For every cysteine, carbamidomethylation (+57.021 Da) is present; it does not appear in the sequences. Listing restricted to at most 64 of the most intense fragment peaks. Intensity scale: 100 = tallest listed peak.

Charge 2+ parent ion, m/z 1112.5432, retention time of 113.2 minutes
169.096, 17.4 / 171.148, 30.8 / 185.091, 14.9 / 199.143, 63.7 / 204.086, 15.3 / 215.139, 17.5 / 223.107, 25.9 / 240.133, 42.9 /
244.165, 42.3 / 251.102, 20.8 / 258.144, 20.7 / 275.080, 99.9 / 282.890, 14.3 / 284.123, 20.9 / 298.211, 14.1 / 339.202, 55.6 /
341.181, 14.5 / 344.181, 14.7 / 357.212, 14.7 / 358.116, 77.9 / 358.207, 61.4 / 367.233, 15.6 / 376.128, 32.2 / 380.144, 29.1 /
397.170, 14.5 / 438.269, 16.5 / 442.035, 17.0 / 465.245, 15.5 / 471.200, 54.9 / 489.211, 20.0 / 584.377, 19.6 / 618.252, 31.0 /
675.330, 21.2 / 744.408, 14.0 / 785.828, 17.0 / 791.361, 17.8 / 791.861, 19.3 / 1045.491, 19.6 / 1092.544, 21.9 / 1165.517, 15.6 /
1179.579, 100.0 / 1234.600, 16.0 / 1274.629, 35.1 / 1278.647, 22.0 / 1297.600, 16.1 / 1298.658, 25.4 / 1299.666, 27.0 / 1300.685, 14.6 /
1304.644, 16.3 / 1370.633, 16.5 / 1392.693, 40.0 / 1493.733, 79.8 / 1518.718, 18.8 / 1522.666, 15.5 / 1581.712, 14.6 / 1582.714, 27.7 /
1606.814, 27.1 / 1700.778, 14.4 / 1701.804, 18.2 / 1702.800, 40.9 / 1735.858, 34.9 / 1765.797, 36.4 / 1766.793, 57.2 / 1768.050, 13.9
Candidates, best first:
* NCTIEITNVSANYCLINPK [0.99]
Formula: C94H154N26O32S2
Monoisotopic mass: 2223.0664 Da
Error: +2.5 ppm
Matched intensity: 50%
Protein: Bryoporin-like (LOC115574957, A0A671XS76)
Position in protein: 17-35
Protein's organism: Sparus aurata
Residues whose order the peaks leave open: N1-C2, A11-Y13, P18-K19
Peak identities:
internal TI	215.14
internal VSA-H2O	240.13
y2	244.17
internal VSA	258.14
b2	275.08
y3-NH3	341.18
internal TIE	344.18
b3-H2O	358.12
y3	358.21
b3	376.13
internal LINP	438.27
b4-H2O	471.20
b4	489.21
y5	584.38
b5	618.25
y6	744.41
b9	1045.49
y9	1092.54
y10	1179.58
y11	1278.65
y12	1392.69
y13	1493.73
y14	1606.81
y15	1735.86

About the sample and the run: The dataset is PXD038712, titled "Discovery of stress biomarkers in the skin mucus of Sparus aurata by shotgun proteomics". Source organism: Sparus aurata. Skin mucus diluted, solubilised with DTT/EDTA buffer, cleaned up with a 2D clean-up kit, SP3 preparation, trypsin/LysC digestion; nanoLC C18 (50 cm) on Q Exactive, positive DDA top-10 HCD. Recorded for this sample: material: skin mucus; treatment: hypoxia. Proteins were proteolysed with trypsin. MS used: Q Exactive.